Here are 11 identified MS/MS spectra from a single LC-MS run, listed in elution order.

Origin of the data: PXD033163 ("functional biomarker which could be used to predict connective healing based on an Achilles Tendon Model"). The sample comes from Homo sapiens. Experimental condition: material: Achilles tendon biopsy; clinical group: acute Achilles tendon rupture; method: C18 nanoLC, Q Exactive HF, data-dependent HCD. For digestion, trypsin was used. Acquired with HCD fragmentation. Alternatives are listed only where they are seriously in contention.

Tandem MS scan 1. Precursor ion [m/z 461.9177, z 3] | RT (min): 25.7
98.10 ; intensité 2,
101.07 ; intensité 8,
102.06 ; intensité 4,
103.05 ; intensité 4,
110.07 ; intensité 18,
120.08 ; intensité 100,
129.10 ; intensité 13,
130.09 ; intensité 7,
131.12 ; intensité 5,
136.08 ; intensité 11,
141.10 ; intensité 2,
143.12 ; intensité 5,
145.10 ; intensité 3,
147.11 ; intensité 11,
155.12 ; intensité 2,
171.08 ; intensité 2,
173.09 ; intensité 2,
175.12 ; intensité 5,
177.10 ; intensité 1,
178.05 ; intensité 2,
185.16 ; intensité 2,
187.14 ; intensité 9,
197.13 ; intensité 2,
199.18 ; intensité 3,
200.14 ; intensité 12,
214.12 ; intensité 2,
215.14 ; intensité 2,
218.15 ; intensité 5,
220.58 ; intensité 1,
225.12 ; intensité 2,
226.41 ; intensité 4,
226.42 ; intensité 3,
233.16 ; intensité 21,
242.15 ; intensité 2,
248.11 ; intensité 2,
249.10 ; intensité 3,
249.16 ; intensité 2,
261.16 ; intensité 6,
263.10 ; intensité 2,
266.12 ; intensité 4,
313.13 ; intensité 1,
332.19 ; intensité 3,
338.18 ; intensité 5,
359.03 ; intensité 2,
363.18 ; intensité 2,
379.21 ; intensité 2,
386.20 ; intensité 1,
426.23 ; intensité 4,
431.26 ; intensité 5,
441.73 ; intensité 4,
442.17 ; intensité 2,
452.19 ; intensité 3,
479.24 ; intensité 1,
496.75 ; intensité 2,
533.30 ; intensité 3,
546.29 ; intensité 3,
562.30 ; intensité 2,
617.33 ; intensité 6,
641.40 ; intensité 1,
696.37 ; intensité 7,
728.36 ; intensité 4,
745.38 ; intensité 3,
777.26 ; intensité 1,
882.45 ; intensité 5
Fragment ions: 120.08 = F immonium; 233.16 = a2; 110.07 = H immonium; 129.10 = y1-H2O; 200.14 = y2-H2O; 147.11 = y1; 101.07 = Q immonium; 130.09 = y1-NH3; 617.33 = y6; 261.16 = b2; 218.15 = y2; 431.26 = y4; 882.45 = y8; 441.73 = y8(2+); 266.12 = internal-QH; 728.36 = y7-NH3; 745.38 = y7; 546.29 = y5; 452.19 = internal-HQAD; 332.19 = y3; 379.21 = internal-LQH; 214.12 = internal-VN; 496.75 = y9-H2O(2+); 242.15 = internal-LQ; 562.30 = y10(2+)
Candidates:
1. FLLQHQADVNAK, almost certain

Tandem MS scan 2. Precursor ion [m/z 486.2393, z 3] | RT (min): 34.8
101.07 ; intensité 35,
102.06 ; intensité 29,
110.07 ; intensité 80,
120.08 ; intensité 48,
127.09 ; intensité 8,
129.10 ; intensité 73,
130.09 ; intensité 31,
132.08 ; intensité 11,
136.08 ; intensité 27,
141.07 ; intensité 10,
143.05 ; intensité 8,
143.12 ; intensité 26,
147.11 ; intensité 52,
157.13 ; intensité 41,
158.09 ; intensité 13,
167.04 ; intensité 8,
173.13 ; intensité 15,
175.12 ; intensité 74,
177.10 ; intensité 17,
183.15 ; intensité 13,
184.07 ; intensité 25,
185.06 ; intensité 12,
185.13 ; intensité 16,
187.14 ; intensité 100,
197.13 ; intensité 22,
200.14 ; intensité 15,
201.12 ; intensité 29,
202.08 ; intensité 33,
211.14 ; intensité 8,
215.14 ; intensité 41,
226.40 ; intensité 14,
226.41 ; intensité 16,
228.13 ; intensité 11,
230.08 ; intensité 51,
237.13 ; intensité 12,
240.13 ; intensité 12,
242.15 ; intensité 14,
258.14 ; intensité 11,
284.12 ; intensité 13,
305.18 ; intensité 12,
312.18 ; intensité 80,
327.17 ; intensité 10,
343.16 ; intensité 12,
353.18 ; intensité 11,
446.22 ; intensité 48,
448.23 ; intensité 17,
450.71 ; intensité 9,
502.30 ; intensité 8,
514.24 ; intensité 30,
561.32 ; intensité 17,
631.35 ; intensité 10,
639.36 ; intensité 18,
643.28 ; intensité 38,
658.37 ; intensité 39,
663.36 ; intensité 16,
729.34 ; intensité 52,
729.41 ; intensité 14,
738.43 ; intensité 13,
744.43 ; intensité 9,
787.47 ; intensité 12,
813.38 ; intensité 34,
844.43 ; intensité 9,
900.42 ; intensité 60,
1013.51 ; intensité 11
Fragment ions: 312.18 = y2; 110.07 = H immonium; 175.12 = y1; 900.42 = y8; 230.08 = b2; 643.28 = y5; 813.38 = y7; 202.08 = a2; 514.24 = y4; 102.06 = E immonium; 158.09 = y1-NH3; 343.16 = b3; 240.13 = internal-LSG-H2O; 258.14 = internal-LSG; 450.71 = y8(2+)
Candidates:
1. NDITLSGLESDHR, almost certain

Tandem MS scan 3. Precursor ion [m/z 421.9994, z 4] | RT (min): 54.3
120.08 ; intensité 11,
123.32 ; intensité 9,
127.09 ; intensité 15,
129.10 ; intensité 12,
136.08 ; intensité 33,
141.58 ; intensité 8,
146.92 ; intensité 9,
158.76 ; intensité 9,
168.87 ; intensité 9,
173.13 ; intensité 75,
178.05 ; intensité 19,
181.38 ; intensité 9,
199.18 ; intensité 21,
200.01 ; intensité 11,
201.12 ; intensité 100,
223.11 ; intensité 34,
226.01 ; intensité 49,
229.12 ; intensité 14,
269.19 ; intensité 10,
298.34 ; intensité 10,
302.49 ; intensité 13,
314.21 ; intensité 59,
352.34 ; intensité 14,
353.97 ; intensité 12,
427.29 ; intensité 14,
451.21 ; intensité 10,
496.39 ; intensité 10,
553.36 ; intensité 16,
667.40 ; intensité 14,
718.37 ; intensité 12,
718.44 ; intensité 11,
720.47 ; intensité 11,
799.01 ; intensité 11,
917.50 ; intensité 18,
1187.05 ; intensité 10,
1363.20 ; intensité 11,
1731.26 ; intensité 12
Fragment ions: 201.12 = b2; 173.13 = a2; 314.21 = b3; 136.08 = Y immonium; 917.50 = y7; 553.36 = y4; 229.12 = internal-LD; 667.40 = y5; 427.29 = b4; 129.10 = y1-H2O
Candidates:
1. SLILLDLSYNHLRK, highly likely

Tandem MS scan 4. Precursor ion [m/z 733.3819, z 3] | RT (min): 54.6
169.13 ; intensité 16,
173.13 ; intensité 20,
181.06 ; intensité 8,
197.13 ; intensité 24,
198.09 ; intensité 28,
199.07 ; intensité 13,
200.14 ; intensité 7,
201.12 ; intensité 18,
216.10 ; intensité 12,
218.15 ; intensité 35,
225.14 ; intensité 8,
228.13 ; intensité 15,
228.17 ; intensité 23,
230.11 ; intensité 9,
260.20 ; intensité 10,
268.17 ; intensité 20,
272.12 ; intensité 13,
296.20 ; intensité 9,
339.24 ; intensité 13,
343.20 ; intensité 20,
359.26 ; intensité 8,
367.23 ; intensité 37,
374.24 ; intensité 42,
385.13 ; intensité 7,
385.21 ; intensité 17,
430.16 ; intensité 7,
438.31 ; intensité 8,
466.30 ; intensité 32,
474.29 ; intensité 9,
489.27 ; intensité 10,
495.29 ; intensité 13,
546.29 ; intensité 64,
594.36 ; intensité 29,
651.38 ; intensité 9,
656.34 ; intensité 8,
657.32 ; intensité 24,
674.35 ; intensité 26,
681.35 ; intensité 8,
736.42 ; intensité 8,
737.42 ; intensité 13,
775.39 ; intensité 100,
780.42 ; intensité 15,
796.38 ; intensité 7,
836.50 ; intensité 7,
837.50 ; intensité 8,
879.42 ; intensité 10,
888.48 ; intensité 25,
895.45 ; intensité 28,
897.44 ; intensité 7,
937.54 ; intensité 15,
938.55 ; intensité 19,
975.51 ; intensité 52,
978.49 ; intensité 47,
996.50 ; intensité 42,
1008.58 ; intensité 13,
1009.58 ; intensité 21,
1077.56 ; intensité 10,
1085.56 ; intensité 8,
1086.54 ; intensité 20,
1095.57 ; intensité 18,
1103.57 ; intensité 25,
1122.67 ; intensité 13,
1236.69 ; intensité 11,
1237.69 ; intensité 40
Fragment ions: 775.39 = y8; 546.29 = y6; 975.51 = y10; 978.49 = b10-H2O; 996.50 = b10; 374.24 = y4; 367.23 = b4; 218.15 = y2; 466.30 = b5; 594.36 = b6; 895.45 = b9; 198.09 = internal-QS-H2O; 674.35 = y7; 1103.57 = y11; 888.48 = y9; 657.32 = y7-NH3; 197.13 = b2; 268.17 = internal-PVA; 1086.54 = y11-NH3; 1095.57 = b11; 201.12 = y2-NH3; 169.13 = a2; 780.42 = b8; 228.13 = internal-VQ; 339.24 = a4; 495.29 = internal-PVAVQ; 272.12 = internal-DGV; 216.10 = internal-QS; 489.27 = y5; 1077.56 = b11-H2O; 230.11 = internal-TQ; 651.38 = b7; 296.20 = b3; 438.31 = a5; 1085.56 = y11-H2O; 656.34 = y7-H2O; 430.16 = internal-QGED; 200.14 = y2-H2O
Candidates:
1. VPVAVQGEDTVQSLTQGDGVAK, almost certain
Probably mixed in: VKDLATVYVDVLK (2+, m/z 731.93): 228.17 = b2; 260.20 = y2; 343.20 = b3; 359.26 = y3; 474.29 = y4; 736.42 = y6

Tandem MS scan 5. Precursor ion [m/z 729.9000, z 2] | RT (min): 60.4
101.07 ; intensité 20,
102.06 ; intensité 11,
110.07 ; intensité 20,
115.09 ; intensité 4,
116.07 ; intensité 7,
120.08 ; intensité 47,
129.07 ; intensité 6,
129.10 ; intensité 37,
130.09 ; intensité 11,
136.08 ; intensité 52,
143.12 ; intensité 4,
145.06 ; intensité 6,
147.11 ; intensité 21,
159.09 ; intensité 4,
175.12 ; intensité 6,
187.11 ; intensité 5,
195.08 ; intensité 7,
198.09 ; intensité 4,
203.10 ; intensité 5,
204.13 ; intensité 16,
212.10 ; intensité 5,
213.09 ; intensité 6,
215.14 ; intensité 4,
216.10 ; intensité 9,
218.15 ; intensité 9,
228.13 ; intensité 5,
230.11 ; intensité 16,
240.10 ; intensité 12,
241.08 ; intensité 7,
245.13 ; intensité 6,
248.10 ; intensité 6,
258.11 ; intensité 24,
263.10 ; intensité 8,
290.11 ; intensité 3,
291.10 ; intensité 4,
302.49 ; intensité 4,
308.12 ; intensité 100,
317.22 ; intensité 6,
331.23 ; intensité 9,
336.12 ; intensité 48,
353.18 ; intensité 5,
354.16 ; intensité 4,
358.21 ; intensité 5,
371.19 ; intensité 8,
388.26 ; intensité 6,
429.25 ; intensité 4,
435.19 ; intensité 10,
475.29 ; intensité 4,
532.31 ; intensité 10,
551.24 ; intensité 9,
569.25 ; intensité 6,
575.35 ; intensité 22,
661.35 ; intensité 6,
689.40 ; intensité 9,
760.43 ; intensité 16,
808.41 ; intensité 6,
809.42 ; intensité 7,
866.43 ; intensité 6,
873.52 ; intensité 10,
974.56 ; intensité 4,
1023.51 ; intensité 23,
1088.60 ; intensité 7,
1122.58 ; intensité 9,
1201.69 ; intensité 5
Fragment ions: 120.08 = F immonium; 129.10 = y1-H2O; 258.11 = b2; 575.35 = y5; 147.11 = y1; 101.07 = a1; 760.43 = y7; 230.11 = a2; 240.10 = b2-H2O; 102.06 = E immonium; 130.09 = y1-NH3; 873.52 = y8; 689.40 = y6; 218.15 = y2; 331.23 = y3; 371.19 = b3; 1088.60 = y10; 241.08 = b2-NH3; 866.43 = b8-H2O; 569.25 = b5-NH3; 358.21 = internal-PFL; 1201.69 = y11; 353.18 = b3-H2O; 354.16 = b3-NH3; 429.25 = internal-PFLA; 974.56 = y9
Candidates:
1. QELNTLANPFLAK, almost certain

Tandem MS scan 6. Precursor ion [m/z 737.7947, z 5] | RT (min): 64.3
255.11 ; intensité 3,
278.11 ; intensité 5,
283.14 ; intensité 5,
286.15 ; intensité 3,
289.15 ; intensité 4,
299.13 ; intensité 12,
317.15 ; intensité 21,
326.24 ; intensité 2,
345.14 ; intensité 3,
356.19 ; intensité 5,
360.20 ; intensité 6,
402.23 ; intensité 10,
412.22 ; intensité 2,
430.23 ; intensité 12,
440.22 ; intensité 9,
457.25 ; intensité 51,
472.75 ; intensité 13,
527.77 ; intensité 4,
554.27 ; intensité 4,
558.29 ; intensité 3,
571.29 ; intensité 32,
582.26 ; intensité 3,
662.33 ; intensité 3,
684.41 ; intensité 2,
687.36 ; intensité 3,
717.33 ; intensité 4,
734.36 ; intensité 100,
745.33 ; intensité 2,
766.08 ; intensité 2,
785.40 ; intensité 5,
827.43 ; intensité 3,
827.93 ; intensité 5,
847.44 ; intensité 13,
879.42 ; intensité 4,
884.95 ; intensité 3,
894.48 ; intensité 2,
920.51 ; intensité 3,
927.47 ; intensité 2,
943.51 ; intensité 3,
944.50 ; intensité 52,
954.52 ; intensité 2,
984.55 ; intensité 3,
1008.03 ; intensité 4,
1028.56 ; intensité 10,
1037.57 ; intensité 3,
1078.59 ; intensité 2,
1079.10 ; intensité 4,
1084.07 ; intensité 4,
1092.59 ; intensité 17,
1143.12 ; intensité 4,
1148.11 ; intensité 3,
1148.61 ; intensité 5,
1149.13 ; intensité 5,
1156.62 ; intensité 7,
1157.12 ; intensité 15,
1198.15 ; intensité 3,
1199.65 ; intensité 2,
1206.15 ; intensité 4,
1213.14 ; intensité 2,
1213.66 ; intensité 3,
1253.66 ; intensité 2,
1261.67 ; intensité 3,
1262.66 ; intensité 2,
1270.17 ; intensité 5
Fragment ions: 734.36 = y6; 944.50 = y8; 457.25 = y4; 571.29 = y5; 317.15 = b3; 472.75 = y8(2+); 847.44 = y7; 430.23 = b4; 299.13 = b3-H2O; 402.23 = a4; 440.22 = y4-NH3; 360.20 = y3; 278.11 = internal-YN; 1148.61 = y19(2+); 283.14 = internal-PGQ; 356.19 = internal-NIQ; 289.15 = a3; 717.33 = y6-NH3; 554.27 = y5-NH3; 345.14 = internal-QTD; 558.29 = b5; 286.15 = y5(2+); 412.22 = b4-H2O; 927.47 = y8-NH3; 1078.59 = b19(2+); 766.08 = y19(3+)
Candidates:
1. TTNIQGINLLFSSRRGHLFLQTDQPIYNPGQR, highly likely

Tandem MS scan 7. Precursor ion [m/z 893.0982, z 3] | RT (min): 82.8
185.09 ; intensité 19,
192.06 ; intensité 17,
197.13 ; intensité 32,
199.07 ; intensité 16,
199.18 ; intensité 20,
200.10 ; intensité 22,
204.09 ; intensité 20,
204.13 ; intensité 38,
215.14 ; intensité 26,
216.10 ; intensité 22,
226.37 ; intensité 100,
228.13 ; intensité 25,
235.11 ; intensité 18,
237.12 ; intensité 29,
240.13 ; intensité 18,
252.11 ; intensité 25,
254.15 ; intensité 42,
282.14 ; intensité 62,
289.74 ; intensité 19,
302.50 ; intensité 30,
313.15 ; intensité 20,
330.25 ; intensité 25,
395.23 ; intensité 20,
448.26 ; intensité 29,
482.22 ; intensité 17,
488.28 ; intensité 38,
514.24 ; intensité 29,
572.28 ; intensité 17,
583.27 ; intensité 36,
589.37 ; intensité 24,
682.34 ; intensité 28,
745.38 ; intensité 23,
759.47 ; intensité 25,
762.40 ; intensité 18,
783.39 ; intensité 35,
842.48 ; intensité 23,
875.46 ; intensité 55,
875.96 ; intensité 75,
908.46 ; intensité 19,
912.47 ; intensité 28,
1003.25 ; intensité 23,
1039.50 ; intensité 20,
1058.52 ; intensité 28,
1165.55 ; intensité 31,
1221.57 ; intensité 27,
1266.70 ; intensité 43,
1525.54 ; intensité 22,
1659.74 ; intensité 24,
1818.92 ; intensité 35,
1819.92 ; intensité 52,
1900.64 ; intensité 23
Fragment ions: 204.13 = y2; 583.27 = y5; 783.39 = y7; 682.34 = y6; 1058.52 = y9; 1221.57 = y10; 200.10 = b2; 1039.50 = b18-NH3(2+); 482.22 = y4
Candidates:
1. QAKEPC[+57.0215]VESLVSQYFQTVTDYGK, highly likely

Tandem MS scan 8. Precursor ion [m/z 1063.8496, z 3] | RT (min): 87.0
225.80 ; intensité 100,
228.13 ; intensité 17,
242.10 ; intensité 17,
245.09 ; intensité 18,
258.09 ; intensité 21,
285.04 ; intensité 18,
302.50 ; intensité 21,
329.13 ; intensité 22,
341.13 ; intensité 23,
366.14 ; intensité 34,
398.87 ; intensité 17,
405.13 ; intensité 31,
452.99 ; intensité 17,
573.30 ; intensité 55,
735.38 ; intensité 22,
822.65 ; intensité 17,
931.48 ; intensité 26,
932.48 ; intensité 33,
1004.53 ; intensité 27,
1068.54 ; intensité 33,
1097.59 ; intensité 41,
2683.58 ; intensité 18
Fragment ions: 573.30 = y5; 1097.59 = y19(2+); 1068.54 = y9; 405.13 = b3; 1004.53 = y17(2+); 931.48 = y8; 341.13 = b3-CH4SO; 329.13 = internal-PC[+57.0215]A; 245.09 = b2
Candidates:
1. M[+15.9949]PC[+57.0215]AEDYLSVVLNQLC[+57.0215]VLHEKTPVSDR, highly likely

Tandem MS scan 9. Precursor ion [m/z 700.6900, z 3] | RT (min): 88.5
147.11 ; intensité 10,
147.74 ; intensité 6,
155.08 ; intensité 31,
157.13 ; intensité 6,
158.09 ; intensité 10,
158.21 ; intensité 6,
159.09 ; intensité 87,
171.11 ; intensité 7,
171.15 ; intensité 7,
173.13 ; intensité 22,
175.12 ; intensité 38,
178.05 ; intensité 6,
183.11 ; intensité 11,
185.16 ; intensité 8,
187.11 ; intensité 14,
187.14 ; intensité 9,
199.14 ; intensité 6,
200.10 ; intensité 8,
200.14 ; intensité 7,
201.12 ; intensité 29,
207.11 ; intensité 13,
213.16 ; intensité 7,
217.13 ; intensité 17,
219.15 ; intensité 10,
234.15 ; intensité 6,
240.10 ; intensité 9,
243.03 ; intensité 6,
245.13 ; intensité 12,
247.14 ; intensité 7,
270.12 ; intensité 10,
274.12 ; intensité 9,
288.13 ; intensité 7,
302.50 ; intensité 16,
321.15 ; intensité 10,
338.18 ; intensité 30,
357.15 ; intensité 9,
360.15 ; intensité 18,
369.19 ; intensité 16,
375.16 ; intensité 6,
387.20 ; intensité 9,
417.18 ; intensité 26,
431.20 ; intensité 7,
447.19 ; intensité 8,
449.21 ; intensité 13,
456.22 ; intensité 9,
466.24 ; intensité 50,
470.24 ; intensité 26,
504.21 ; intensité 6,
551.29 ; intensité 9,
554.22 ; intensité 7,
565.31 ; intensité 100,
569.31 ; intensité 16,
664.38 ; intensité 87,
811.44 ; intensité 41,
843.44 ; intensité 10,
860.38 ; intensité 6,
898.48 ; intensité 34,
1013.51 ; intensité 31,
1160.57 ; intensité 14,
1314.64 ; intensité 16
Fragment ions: 565.31 = y4; 159.09 = W immonium; 664.38 = y5; 466.24 = y3; 811.44 = y6; 175.12 = y1; 898.48 = y7; 1013.51 = y8; 155.08 = internal-GP; 338.18 = y2; 201.12 = b2; 417.18 = internal-GPFD; 470.24 = b4-H2O; 173.13 = a2; 360.15 = internal-PFD; 217.13 = internal-PF-CO; 369.19 = b3-H2O; 569.31 = b5-H2O; 1314.64 = y11; 1160.57 = y9; 449.21 = y3-NH3; 245.13 = internal-PF; 183.11 = b2-H2O; 158.09 = y1-NH3; 843.44 = b8; 321.15 = y2-NH3; 219.15 = internal-FV-CO; 270.12 = internal-WT-H2O; 357.15 = internal-SWT-H2O; 274.12 = internal-SW; 387.20 = b3; 200.10 = internal-AQ; 447.19 = internal-PFDS; 171.11 = internal-VA; 171.15 = internal-VV-CO; 288.13 = internal-WT; 247.14 = internal-FV; 199.14 = internal-VV; 375.16 = internal-SWT
Candidates:
1. LSWTVAQGPFDSFVVQYR, almost certain

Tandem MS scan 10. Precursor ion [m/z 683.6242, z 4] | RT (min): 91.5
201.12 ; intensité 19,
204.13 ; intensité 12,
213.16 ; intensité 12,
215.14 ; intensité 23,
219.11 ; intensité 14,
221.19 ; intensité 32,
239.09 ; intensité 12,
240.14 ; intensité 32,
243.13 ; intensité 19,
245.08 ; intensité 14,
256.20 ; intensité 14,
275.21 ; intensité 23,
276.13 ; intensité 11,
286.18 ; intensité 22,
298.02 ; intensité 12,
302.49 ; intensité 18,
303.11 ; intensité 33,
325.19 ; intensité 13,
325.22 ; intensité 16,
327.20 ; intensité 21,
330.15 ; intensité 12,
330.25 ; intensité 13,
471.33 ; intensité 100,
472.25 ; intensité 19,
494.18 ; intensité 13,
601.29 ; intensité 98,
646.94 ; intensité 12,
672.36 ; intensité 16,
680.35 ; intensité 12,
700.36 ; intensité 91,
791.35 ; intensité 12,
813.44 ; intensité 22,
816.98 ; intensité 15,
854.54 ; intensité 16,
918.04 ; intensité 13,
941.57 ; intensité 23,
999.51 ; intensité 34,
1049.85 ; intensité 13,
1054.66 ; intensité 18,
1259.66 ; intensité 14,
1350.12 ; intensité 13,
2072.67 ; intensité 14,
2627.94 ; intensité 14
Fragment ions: 471.33 = y4; 601.29 = b5; 700.36 = b6; 999.51 = b9; 275.21 = y2; 215.14 = internal-IE-CO; 941.57 = y9; 813.44 = b7; 327.20 = internal-NLV; 201.12 = internal-SL; 243.13 = internal-IE; 472.25 = b4; 1054.66 = y10; 325.22 = internal-PVK; 672.36 = a6; 854.54 = y8; 219.11 = internal-FA; 213.16 = internal-VL
Candidates:
1. SRDIEVLEGMSLFAELSGNLVPVKK, highly likely

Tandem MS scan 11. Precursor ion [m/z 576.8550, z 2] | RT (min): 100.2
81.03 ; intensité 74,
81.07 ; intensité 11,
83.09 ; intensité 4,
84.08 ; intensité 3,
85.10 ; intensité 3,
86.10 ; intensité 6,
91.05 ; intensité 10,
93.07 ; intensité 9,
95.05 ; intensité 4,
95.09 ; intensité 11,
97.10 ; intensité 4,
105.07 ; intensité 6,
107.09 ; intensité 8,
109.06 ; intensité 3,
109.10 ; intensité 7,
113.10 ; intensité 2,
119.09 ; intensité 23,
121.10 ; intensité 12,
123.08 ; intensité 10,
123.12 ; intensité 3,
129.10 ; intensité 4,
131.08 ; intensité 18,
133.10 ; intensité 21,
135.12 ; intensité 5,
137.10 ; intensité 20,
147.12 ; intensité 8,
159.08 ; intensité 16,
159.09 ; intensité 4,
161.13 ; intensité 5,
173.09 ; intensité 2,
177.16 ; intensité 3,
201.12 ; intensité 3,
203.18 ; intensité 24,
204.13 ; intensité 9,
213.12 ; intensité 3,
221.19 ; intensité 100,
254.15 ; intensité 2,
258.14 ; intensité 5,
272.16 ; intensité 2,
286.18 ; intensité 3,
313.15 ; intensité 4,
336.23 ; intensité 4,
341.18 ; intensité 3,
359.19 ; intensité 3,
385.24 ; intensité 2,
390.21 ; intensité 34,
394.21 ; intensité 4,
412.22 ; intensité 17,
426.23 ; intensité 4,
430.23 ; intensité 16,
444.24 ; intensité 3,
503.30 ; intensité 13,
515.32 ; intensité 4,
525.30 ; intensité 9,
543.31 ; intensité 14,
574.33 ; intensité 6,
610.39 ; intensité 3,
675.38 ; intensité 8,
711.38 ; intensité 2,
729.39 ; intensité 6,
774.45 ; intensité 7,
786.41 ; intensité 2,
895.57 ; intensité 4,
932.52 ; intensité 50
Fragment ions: 412.22 = b5-H2O; 430.23 = b5; 543.31 = b6; 525.30 = b6-H2O; 86.10 = L/I immonium; 258.14 = b3; 129.10 = a2; 895.57 = y8; 515.32 = a6; 359.19 = b4; 341.18 = b4-H2O; 84.08 = K-NH3 immonium
Candidates:
1. VGTTALPPRLK, highly likely